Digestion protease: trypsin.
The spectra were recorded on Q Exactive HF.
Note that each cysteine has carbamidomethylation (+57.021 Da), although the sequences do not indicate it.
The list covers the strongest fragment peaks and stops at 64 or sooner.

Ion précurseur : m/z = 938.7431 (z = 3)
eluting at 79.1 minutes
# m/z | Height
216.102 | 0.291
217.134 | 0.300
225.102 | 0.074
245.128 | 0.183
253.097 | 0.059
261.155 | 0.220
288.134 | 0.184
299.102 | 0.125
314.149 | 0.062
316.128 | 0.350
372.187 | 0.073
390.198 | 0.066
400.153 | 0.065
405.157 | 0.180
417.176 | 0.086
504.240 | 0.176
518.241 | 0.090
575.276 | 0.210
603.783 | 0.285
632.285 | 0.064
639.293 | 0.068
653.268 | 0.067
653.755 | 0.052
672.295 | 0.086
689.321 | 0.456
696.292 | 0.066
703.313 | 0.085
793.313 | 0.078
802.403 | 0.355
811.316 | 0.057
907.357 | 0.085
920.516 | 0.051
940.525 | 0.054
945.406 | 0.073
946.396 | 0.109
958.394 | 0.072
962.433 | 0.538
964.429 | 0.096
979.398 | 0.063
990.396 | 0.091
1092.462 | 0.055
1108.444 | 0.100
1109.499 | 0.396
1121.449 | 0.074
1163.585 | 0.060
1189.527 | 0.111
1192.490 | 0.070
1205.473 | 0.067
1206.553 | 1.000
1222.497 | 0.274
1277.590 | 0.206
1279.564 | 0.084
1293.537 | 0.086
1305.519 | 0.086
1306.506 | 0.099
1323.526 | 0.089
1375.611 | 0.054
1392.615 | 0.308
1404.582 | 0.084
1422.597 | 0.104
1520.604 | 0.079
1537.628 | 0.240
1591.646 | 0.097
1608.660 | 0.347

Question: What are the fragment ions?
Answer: {"y10": 1206.553, "y8": 962.433, "y6": 689.321, "y9": 1109.499, "y7": 802.403, "b2": 316.128, "b13": 1608.660, "y12": 1392.615, "int(PF-CO)": 217.134, "y10^2+": 603.783, "b12": 1537.628, "y2": 261.155, "y5": 575.276, "y11": 1277.590, "a2": 288.134, "int(PF)": 245.128, "int(PFC)": 405.157, "y4": 504.240, "y10-NH3": 1189.527, "b11": 1422.597, "b8": 1108.444, "b10-NH3": 1306.506, "b13-NH3": 1591.646, "int(PFCL)": 518.241, "b10": 1323.526, "b3": 417.176, "y6-NH3": 672.295, "b10-H2O": 1305.519, "b11-H2O": 1404.582, "b12-NH3": 1520.604, "y8-NH3": 945.406, "y3-H2O": 372.187, "y11^2+": 639.293, "b10-H2O^2+": 653.268, "y3": 390.198, "int(PFCLN)": 632.285, "b7": 979.398, "y9-NH3": 1092.462, "b10-NH3^2+": 653.755}

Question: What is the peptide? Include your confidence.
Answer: WETYFDHENTVDAPFCLNANENK 0.99

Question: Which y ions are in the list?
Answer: y2, y3, y4, y5, y6, y7, y8, y9, y10, y11 and y12.

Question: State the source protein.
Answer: Serpin B12 (SERPINB12, Q96P63), residues 197 to 219.